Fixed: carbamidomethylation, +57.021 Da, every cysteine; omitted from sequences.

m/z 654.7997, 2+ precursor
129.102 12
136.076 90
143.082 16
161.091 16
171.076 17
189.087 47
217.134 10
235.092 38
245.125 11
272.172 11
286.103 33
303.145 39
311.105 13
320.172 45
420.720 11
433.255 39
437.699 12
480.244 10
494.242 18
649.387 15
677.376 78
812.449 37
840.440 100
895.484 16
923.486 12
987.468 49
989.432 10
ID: YRIPFYM(ox)STD
Confidence: near certain, 99%
Modifications: oxidation on M7 | Mass error: -0.6 ppm | Explained intensity: 80% | Cleavages seen: 6 of 9 | Specificity: one end was not made by the enzyme | Stretches of unproven order: Y1-R2, P4-F5, T9-D10
Fragment annotation:
| m/z | ion |
|---|---|
| 136.076 | imm(Y) |
| 161.091 | int ST-28 |
| 171.076 | int ST-18 |
| 189.087 | int ST |
| 235.092 | y2 |
| 303.145 | b2-17 |
| 311.105 | int YM(ox) |
| 320.172 | b2 |
| 420.720 | b6^2+ |
| 433.255 | b3 |
| 494.242 | b7^2+ |
| 677.376 | b5 |
| 812.449 | a6 |
| 840.440 | b6 |
| 987.468 | b7 |
| 989.432 | y8 |

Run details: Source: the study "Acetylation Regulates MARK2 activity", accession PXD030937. Biological source: Homo sapiens. The sample: strain: 293A; material: immunopurified MARK2 gel band from transfected cells; genotype: MARK2-K82R (kinase inactive) overexpression. Cleavage enzyme: trypsin. Acquisition details: instrument Q Exactive HF, fragmentation HCD.